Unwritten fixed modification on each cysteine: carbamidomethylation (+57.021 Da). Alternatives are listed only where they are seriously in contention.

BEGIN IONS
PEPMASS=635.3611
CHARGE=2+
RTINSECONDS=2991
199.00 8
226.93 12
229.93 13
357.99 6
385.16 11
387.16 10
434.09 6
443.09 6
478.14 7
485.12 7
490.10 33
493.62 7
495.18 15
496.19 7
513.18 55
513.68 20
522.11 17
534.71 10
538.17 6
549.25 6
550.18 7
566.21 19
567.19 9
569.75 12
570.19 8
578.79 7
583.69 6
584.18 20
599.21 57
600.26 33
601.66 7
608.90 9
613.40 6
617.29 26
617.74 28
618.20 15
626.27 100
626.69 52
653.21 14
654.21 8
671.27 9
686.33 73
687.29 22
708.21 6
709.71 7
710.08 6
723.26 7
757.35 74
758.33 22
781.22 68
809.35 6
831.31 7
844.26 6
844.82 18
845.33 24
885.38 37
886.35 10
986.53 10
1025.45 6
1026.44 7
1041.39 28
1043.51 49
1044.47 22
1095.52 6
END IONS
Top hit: LLGTQASPDLVR, probability 50% / ILGTQASPDLVR, probability 50%
Leucine and isoleucine cannot be told apart here.
Measured neutral mass: 1268.708 Da
Peak identities (top candidate): 387.16 = y3, 599.21 = y5, 686.33 = y6, 757.35 = y7, 885.38 = y8, 443.09 = y8^2+, 986.53 = y9, 493.62 = y9^2+, 1043.51 = y10, 522.11 = y10^2+, 578.79 = y11^2+, 385.16 = b4, 513.18 = b5, 584.18 = b6, 671.27 = b7, 1095.52 = b11, 1025.45 = y10-18, 1026.44 = y10-17, 569.75 = y11-18^2+, 495.18 = b5-18, 566.21 = b6-18, 653.21 = b7-18, 199.00 = a2, 626.27 = precursor-18^2+, 687.29 = y6 13C, 758.33 = y7 13C, 886.35 = y8 13C, 1044.47 = y10 13C

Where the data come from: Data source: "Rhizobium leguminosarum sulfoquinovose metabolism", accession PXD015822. Organism(s): Rhizobium cf. leguminosarum. Experimental condition: material: whole cell lysate; treatment: sulfoquinovose. Protein cleavage by trypsin. The fragmentation method was CID, and the measurements were made on LTQ Orbitrap Elite. Fragment masses are of low resolution, good to about 0.5 m/z.